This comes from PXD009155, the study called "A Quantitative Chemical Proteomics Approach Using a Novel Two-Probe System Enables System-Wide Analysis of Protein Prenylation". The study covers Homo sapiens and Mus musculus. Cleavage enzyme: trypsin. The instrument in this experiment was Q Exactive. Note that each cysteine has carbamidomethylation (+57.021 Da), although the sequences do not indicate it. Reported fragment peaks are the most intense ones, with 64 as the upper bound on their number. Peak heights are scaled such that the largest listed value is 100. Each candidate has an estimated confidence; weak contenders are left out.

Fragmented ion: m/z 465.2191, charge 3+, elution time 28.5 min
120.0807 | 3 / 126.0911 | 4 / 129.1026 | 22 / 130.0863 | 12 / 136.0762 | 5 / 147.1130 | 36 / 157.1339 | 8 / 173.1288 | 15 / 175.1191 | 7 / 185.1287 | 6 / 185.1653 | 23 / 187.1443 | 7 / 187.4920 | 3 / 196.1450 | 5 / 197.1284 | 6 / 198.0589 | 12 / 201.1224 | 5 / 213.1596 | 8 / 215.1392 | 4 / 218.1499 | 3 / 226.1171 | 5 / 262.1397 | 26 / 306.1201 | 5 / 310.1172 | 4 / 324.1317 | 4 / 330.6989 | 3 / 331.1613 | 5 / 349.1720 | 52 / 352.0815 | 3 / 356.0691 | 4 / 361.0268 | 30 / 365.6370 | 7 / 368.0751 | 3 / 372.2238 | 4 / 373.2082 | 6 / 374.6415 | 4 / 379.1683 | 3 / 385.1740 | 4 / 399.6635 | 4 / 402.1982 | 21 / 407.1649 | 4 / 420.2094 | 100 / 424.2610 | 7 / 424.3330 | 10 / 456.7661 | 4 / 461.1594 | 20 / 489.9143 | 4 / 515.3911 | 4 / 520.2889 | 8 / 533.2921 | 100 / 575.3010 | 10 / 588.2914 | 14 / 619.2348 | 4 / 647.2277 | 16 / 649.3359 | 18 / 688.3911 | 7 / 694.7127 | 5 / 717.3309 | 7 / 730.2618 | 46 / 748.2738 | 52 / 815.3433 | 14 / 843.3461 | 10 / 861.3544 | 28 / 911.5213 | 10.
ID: CYHGETLLASDK
Reliability: 0.99
Lower-ranked matches: none found
Formula: C59H92N16O21S
Precursor error: +0.8 ppm
Explained intensity: 67%
Bonds covered: 8 of 11
Neutral mass: 1392.635 Da
What each peak is:
147.1130,y1 +K
262.1397,y2 +D
349.1720,y3 +S
420.2094,y4 +A
533.2921,y5 +L
461.1594,b3 +CYH
647.2277,b5 +GE
748.2738,b6 +T
374.6415,b6++
861.3544,b7 +L
129.1026,y1-H2O
130.0863,y1-NH3
331.1613,y3-H2O
402.1982,y4-H2O
730.2618,b6-H2O
365.6370,b6-H2O++
843.3461,b7-H2O
157.1339,internal LA-CO
185.1287,internal LA
187.1443,internal TL-CO
197.1284,internal TL-H2O
215.1392,internal TL
306.1201,internal HGE-H2O
324.1317,internal HGE
136.0762,immonium Y